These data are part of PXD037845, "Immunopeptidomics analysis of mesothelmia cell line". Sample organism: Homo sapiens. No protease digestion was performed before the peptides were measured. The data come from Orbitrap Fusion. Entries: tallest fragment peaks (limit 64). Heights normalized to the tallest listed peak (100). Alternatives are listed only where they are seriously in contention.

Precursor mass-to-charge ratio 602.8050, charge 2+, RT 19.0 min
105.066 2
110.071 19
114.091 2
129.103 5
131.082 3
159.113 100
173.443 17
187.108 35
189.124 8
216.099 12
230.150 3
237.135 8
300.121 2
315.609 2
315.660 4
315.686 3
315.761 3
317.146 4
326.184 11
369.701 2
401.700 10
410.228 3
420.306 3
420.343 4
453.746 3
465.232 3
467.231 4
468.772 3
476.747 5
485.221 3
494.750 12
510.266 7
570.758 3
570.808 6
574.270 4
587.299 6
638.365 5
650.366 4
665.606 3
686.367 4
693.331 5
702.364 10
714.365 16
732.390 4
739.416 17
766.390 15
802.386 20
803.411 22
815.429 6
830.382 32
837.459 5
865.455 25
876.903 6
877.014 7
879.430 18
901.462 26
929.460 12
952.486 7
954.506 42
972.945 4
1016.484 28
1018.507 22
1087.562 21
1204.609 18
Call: SVSQTKTM[+15.9949]HVA
Assignment confidence: 0.99
Mods: oxidation on M8 | Chemical formula: C49H85N15O18S | Monoisotopic mass: 1203.5918 Da | Precursor error: +3.0 ppm | Share of listed intensity explained: 57% | Backbone bonds with an ion: 7 of 10 | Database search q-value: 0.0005 | Protein match: Protein HEG homolog 1 (HEG1, Q9ULI3) | Protein's organism: Homo sapiens | Order not fixed by the main ion series: S1-V2, S3-Q4, V10-A11
Annotated peaks: 189.124 y2+, 326.184 y3+, 574.270 y5+, 702.364 y6+, 803.411 y7+, 1018.507 y9+, 187.108 b2+, 732.390 b7+, 879.430 b8+, 1016.484 b9+, 510.266 y5-CH4SO+, 638.365 y6-CH4SO+, 739.416 y7-CH4SO+, 954.506 y9-CH4SO+, 815.429 b8-CH4SO+, 952.486 b9-CH4SO+, 159.113 a2+, 570.808 precursor-CH4SO++, 1204.609 precursor+, 216.099 int. SQ, 230.150 int. TK, 237.135 int. HV, 317.146 int. SQT, 485.221 int. TM[+15.9949]HV, 110.071 imm H